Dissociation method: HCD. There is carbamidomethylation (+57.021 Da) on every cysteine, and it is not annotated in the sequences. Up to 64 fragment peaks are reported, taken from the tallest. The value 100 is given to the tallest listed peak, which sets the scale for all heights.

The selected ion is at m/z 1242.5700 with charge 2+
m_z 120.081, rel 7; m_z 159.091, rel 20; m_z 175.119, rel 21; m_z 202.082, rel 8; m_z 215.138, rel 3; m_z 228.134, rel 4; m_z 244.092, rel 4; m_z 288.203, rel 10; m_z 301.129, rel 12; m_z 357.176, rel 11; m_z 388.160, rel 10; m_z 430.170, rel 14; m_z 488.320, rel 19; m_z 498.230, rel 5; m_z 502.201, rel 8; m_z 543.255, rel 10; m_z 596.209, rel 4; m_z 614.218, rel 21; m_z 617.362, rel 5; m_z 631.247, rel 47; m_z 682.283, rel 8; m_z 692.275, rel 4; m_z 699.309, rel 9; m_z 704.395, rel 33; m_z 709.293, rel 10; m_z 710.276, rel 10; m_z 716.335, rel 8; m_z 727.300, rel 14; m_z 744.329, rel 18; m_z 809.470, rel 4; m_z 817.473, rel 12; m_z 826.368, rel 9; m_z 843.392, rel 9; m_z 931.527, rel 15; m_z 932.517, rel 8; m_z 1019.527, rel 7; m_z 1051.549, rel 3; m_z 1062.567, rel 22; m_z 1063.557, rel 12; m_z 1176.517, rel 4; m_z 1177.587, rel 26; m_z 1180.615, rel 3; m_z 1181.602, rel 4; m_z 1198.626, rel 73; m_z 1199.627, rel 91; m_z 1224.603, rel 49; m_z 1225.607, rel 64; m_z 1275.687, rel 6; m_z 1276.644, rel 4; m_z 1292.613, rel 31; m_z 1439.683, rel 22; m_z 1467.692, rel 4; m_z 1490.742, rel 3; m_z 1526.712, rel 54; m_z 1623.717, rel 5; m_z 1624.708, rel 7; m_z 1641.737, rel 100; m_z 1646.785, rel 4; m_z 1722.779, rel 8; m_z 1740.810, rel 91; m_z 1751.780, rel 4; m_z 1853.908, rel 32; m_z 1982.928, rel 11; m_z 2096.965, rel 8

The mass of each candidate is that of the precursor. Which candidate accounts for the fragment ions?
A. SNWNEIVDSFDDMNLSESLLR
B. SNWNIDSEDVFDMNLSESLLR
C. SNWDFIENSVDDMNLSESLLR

A

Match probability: 99%
Fragment annotation: 120.081 = Imm-F, 159.091 = Imm-W, 175.119 = y1+, 202.082 = b2+, 228.134 = NL internal, 244.092 = NE internal, 288.203 = y2+, 301.129 = NW internal, 357.176 = NEI internal, 388.160 = b3+, 430.170 = WNE internal, 488.320 = y4+, 502.201 = b4+, 543.255 = WNEI internal, 614.218 = b5-NH3+, 617.362 = y5+, 631.247 = b5+, 704.395 = y6+, 716.335 = a6+, 727.300 = b6-NH3+, 744.329 = b6+, 817.473 = y7+, 826.368 = b7-NH3+, 843.392 = b7+, 931.527 = y8+, 1062.567 = y9+, 1177.587 = y10+, 1292.613 = y11+, 1439.683 = y12+, 1526.712 = y13+, 1623.717 = y14-H2O+, 1624.708 = y14-NH3+, 1641.737 = y14+, 1722.779 = y15-H2O+, 1740.810 = y15+, 1853.908 = y16+, 1982.928 = y17+, 2096.965 = y18+